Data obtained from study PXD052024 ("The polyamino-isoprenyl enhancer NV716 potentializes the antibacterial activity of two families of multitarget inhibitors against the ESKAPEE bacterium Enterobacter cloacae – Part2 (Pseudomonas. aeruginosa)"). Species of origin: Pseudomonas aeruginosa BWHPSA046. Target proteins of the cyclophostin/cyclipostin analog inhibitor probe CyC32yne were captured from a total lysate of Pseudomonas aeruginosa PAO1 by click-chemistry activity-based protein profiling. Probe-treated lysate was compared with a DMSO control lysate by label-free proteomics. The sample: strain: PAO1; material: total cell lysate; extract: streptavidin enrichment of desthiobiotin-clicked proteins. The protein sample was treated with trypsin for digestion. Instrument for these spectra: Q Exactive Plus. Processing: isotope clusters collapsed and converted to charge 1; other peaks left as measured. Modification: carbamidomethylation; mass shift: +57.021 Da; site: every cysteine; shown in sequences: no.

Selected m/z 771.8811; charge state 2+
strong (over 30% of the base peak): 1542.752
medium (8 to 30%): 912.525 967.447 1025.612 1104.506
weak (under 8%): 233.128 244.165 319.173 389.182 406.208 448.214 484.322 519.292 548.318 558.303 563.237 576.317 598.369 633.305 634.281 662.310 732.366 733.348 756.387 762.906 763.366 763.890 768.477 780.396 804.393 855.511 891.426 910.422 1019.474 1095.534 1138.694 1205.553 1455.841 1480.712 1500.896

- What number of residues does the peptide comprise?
  It has 14 residues.

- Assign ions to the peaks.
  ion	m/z
y3 +SGR	319.173
y4 +E	448.214
y5 +D	563.237
y6 +V	662.310
y7 +T	763.366
y8 +F	910.422
y9 +G	967.447
y10 +H	1104.506
y11 +T	1205.553
b5	576.317
b7 +GF	780.396
b10 +TVD	1095.534
b5-H2O	558.303
a5	548.318
precursor	1542.752

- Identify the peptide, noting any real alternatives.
  [-17.0265]-QLLTHGFTVDESGR
Confidence in the match: 99%
Also possible: none close